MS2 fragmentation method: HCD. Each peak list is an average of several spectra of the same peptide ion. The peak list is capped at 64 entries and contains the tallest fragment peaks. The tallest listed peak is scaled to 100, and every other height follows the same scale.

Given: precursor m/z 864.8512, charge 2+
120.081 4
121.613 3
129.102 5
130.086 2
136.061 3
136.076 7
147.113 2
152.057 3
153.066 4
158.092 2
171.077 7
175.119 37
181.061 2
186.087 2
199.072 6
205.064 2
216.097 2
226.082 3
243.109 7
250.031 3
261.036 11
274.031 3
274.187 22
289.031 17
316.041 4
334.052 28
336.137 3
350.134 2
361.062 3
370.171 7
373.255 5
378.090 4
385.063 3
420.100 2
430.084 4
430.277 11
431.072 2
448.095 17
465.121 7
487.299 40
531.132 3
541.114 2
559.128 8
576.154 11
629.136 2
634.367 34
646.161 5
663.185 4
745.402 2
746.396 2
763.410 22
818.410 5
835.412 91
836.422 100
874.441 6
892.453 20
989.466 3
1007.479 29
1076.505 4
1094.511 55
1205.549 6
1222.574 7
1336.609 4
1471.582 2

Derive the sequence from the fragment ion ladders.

The precursor at m/z 864.8512, charge 2+, has a neutral mass of 1727.688 Da.

y series, C-terminal residue first, counted from water plus a proton (19.018):
y1 175.119: +156.101 = R
y2 274.187: +99.068 = V
y3 373.255: +99.068 = V
y4 430.277: +57.022 = G
y5 487.299: +57.022 = G
y6 634.367: +147.068 = F
y7 763.410: +129.043 = E
y8 892.453: +129.043 = E
y9 1007.479: +115.026 = D
y10 1094.511: +87.032 = S
y11 1222.574: +128.063 = Q
y12 1336.609: +114.035 = N
The last y ion falls 392.09 short of MH+, which corresponds to unidentified residues

Sequence with mass gaps: [392.09]NQSDEEFGGVVR.

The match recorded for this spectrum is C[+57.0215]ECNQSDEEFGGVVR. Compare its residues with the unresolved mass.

392.09: C[+57.0215]EC, 392.082 by calculation
Whole peptide: calculated 1727.688 Da, measured 1727.688.

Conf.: confident
Ion assignments: 120.081 imm. F | 158.092 y1-NH3 | 175.119 y1 | 216.097 internal QS | 243.109 internal NQ | 274.187 y2 | 373.255 y3 | 430.277 y4 | 487.299 y5 | 634.367 y6 | 745.402 y7-H2O | 746.396 y7-H2O iso1 | 763.410 y7 | 874.441 y8-H2O | 892.453 y8 | 989.466 y9-H2O | 1007.479 y9 | 1076.505 y10-H2O | 1094.511 y10 | 1205.549 y11-NH3 | 1222.574 y11 | 1336.609 y12